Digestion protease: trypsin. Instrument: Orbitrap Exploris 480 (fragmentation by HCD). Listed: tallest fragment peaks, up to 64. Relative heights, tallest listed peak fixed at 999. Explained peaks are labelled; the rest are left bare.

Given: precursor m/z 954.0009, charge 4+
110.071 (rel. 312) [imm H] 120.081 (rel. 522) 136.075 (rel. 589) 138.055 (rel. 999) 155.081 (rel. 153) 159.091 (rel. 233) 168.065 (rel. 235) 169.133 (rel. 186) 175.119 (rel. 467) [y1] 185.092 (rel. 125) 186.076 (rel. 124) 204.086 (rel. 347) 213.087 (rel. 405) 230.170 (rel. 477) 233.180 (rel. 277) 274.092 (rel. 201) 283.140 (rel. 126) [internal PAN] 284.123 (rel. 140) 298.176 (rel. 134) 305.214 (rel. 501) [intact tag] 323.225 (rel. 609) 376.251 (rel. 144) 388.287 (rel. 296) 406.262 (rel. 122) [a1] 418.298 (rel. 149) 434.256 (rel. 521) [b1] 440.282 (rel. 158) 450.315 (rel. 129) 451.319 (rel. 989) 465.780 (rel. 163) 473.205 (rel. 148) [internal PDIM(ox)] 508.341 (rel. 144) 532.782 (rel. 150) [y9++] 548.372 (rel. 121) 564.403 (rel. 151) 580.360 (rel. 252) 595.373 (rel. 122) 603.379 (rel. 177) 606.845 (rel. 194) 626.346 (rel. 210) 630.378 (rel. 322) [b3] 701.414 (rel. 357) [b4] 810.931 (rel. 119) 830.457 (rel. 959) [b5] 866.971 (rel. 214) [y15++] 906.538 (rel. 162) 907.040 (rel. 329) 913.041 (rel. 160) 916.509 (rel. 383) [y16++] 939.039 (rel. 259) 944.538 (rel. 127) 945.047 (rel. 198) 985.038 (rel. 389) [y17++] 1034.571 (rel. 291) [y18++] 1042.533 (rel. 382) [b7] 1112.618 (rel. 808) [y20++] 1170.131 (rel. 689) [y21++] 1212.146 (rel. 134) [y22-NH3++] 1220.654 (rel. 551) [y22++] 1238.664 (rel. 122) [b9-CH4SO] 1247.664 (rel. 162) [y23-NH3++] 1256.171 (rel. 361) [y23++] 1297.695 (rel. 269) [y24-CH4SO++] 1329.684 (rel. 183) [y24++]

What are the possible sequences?
(tmtpro)-EPVAEPDIM(ox)ATN(deam)GVVHVITNVLQPPANRPQER
Certainty: 0.98

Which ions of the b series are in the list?
b1, b3, b4, b5 and b7.

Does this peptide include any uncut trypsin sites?
None were missed.